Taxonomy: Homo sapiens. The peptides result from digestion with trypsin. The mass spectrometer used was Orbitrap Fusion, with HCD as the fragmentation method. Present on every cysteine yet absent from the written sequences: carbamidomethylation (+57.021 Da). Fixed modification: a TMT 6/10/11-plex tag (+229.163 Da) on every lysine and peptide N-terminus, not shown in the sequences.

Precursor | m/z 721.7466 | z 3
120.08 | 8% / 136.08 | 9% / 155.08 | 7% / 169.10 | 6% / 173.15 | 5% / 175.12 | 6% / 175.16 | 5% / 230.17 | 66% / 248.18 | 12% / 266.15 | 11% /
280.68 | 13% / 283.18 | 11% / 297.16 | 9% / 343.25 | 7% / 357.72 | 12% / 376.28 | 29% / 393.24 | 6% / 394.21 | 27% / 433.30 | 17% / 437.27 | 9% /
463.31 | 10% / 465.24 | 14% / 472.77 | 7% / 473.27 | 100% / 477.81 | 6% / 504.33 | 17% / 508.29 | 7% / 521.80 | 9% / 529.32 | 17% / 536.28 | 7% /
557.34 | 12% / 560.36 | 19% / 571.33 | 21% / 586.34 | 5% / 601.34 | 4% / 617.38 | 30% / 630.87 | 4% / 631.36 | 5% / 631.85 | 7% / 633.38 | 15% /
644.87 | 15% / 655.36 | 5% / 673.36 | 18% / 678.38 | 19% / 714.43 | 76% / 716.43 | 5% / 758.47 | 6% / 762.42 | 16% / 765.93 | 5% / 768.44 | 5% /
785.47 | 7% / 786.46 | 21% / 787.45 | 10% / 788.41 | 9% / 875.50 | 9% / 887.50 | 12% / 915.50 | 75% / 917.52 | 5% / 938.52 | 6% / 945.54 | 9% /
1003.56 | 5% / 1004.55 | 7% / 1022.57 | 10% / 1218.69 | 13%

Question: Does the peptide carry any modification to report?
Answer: No, nothing to report.

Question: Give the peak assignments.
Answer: 376.28: y1, 433.30: y2, 504.33: y3, 633.38: y4, 762.42: y5, 875.50: y6, 1022.57: y7, 1218.69: y9, 945.54: b4, 473.27: b4 2+, 521.80: b5 2+, 571.33: b6 2+, 644.87: b7 2+, 765.93: b9 2+, 1004.55: y7-H2O, 601.34: y9-NH3 2+, 120.08: immonium F, 230.17: intact tag

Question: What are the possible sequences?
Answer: EKNDPVFLEEAGK
Probability: 99%

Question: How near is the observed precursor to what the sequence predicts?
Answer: Error in ppm: -0.6 (calculated m/z 721.7470).